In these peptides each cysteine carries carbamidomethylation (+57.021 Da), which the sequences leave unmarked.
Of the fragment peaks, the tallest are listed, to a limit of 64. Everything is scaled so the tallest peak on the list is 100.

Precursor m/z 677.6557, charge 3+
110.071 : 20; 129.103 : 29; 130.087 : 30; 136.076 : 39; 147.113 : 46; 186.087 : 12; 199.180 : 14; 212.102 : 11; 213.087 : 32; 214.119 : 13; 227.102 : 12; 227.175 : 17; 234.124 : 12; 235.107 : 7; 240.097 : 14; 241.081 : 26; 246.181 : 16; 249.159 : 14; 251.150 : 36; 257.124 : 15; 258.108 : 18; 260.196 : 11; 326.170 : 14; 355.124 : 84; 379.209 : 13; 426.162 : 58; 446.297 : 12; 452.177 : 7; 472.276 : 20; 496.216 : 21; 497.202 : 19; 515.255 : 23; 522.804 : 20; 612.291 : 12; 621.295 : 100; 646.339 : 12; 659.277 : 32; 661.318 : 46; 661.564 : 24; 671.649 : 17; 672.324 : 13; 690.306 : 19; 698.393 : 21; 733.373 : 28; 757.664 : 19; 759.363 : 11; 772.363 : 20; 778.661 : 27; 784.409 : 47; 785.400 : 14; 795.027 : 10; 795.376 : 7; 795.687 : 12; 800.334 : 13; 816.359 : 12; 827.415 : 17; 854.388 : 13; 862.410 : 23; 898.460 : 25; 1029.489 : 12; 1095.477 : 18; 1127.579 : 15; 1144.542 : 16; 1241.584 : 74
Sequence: QENAAYLPDMAEHDVTVK, 99%
Molecular formula: C87H135N23O31S
Theoretical neutral mass: 2029.9415 Da
Precursor error: +1.9 ppm
Matched intensity: 59%
Cleavages seen: 10 of 17
Protein's organism: Homo sapiens
Residues the ladder does not order: Q1-E2, N3-A5, Y6-L7, E12-D14, V15-T16
Identified fragments: {"147.113": "y1", "246.181": "y2", "446.297": "y4", "827.415": "y7", "898.460": "y8", "515.255": "y9^2", "1144.542": "y10", "1241.584": "y11", "621.295": "y11^2", "759.363": "y13^2", "258.108": "b2", "129.103": "y1-H2O", "130.087": "y1-NH3", "612.291": "y11-H2O^2", "240.097": "b2-H2O", "241.081": "b2-NH3", "355.124": "b3-NH3", "426.162": "b4-NH3", "496.216": "b5-H2O", "497.202": "b5-NH3", "659.277": "b6-H2O", "772.363": "b7-H2O", "671.649": "precursor-H2O^3", "186.087": "int. NA", "213.087": "int. PD", "235.107": "int. AY", "257.124": "int. NAA", "326.170": "int. LPD", "110.071": "immonium H", "136.076": "immonium Y"}

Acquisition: Sample origin: Homo sapiens. Fragmentation was carried out by HCD.